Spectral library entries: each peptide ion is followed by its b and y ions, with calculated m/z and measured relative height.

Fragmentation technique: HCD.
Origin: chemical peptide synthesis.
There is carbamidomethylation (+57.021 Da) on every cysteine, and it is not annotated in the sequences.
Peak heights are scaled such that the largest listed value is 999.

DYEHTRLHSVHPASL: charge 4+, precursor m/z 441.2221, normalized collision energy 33
110.071 999 Imm-H
132.102 529 y1
219.134 290 y2
279.098 100 b2
387.224 60 y4
401.678 30 b6++
408.140 20 b3
459.222 260 b11+++
491.573 80 b12+++
495.264 10 y13+++
515.252 70 b13+++
526.749 80 b8++
544.262 60 b14+++
545.199 20 b4
570.265 220 b9++
609.341 20 y11++
619.799 180 b10++
688.329 559 b11++
915.432 20 b7
1052.491 20 b8
1238.591 70 b10

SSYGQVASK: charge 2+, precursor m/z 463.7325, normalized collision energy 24
147.113 70 y1
175.071 410 b2
234.145 100 y2
305.182 90 y3
338.135 20 b3
376.701 549 y7++
395.156 20 b4
404.250 90 y4
420.217 80 y8++
523.215 20 b5
532.309 80 y5
589.330 819 y6
622.283 20 b6
693.320 20 b7
752.394 999 y7
839.426 80 y8

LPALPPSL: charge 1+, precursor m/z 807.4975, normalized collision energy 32
211.144 40 b2
219.134 10 y2
282.181 190 b3
316.187 110 y3
395.265 50 b4
413.239 999 y4
492.318 20 b5
526.324 20 y5
694.413 20 y7

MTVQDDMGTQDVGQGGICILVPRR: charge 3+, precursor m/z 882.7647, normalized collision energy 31
175.119 451 y1
214.640 110 y3++
233.095 707 b2
264.174 73 y4++
320.716 85 y5++
332.164 85 b3
428.273 305 y3
457.274 85 y7++
460.222 61 b4
527.341 61 y4
542.326 49 y9++
570.837 134 y10++
640.425 37 y5
663.377 317 y12++
690.276 49 b6
712.911 999 y13++
770.425 280 y14++
834.454 195 y15++
884.978 171 y16++
913.489 670 y17++
979.009 585 y18++
1036.522 426 y19++
1094.036 548 y20++
1158.065 378 y21++
1207.599 207 y22++

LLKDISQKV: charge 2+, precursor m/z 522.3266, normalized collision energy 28
118.086 80 y1
227.175 280 b2
246.181 320 y2
409.243 799 y7++
461.272 200 y4
465.785 400 y8++
470.297 160 b4
574.356 120 y5
583.381 200 b5
689.383 559 y6
798.472 280 b7
817.478 999 y7
930.562 120 y8

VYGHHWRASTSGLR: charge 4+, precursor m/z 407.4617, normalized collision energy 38
175.119 523 y1
288.203 23 y2
345.224 81 y3
390.876 105 y10+++
424.241 116 y8++
432.257 128 y4
436.562 70 y11+++
455.569 35 y12+++
504.252 35 b8++
509.924 12 y13+++
517.281 593 y9++
533.304 81 y5
585.810 999 y10++
620.336 116 y6
682.850 139 y12++
691.373 244 y7

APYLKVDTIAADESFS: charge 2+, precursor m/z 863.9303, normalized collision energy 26
169.097 158 b2
253.118 715 y2
332.160 242 b3
340.150 273 y3
445.245 221 b4
469.193 95 y4
501.287 63 b9++
536.805 221 b10++
572.324 200 b11++
573.340 158 b5
584.220 116 y5
629.838 999 b12++
655.257 137 y6
672.408 284 b6
694.359 683 b13++
726.294 315 y7
737.875 579 b14++
779.885 42 y14++
787.435 210 b7
811.409 116 b15++
828.412 105 y15++
839.378 63 y8
888.483 179 b8
940.426 42 y9
1001.567 978 b9
1072.604 536 b10
1143.641 579 b11
1154.521 84 y11
1258.668 273 b12
1282.616 95 y12
1387.710 315 b13
1395.700 53 y13
1474.742 242 b14

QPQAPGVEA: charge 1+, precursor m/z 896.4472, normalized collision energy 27
226.119 30 b2
354.177 70 b3
425.214 140 b4
472.240 999 y5
543.277 160 y6
671.336 50 y7
678.357 50 b7
768.389 30 y8
807.400 40 b8

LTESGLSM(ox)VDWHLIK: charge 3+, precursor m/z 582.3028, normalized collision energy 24
147.113 100 y1
187.144 390 y3++
215.139 410 b2
260.197 70 y2
344.182 20 b3
348.713 20 y5++
373.281 50 y3
406.227 10 y6++
431.214 20 b4
455.761 20 y7++
488.235 20 b5
510.340 60 y4
529.279 30 y8++
572.795 160 y9++
629.337 50 y10++
657.847 220 y11++
686.814 10 b12++
696.419 80 y5
701.363 529 y12++
743.356 10 b13++
765.885 999 y13++
811.446 120 y6
816.409 609 y14++
910.515 70 y7
1057.550 30 y8
1144.582 90 y9

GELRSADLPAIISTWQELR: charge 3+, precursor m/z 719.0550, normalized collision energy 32
175.119 110 y1
288.203 130 y2
366.195 20 y5++
417.246 90 y3
421.722 50 b8++
456.257 40 b4
470.248 270 b9++
505.767 340 b10++
543.289 30 b5
545.304 170 y4
562.309 140 b11++
614.326 10 b6
618.851 30 b12++
657.364 20 y11++
662.367 10 b13++
729.353 320 b7
731.383 370 y5
832.431 380 y6
842.437 539 b8
919.463 999 y7
1010.527 879 b10
1032.547 509 y8
1123.611 470 b11
1145.631 100 y9
1216.668 70 y10
1236.695 30 b12
1313.721 10 y11

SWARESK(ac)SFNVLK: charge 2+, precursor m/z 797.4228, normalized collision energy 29
147.113 480 y1
260.197 569 y2
274.119 170 b2
359.265 120 y3
473.308 130 y4
487.738 100 b8++
501.257 40 b4
561.272 80 b9++
618.294 619 b10++
620.377 30 y5
630.299 20 b5
660.867 30 y11++
667.828 999 b11++
707.409 70 y6
717.331 90 b6
724.370 40 b12++
877.514 20 y7
887.437 290 b7
964.546 60 y8
974.469 240 b8
1121.537 280 b9
1235.580 490 b10
1334.649 629 b11
1447.733 380 b12

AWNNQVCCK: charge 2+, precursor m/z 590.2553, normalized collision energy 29
147.113 90 y1
258.124 490 b2
307.143 220 y2
372.167 70 b3
461.697 30 y7++
467.174 579 y3
486.210 50 b4
554.737 60 y8++
566.242 340 y4
614.268 30 b5
694.301 130 y5
808.344 340 y6
922.387 999 y7

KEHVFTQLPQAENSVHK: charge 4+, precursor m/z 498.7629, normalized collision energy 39
147.113 360 y1
258.145 130 b2
284.172 999 y2
321.174 100 b5++
371.698 130 b6++
383.240 120 y3
392.701 40 y7++
395.204 330 b3
435.727 480 b7++
470.272 220 y4
492.269 290 b8++
494.272 340 b4
505.257 330 y9++
540.795 50 b9++
584.315 290 y5
641.341 160 b5
713.358 589 y6
742.388 170 b6
784.395 569 y7
870.447 370 b7
912.453 100 y8
983.531 200 b8
1009.506 170 y9

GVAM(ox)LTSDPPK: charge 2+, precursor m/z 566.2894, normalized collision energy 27
147.113 20 y1
157.097 150 b2
228.134 130 b3
244.166 80 y2
341.218 999 y3
375.170 90 b4
452.726 70 y8++
456.245 90 y4
488.254 320 b5
537.779 10 y10++
543.277 100 y5
589.301 50 b6
644.325 310 y6
757.409 370 y7
791.360 80 b8
904.444 140 y8
975.482 250 y9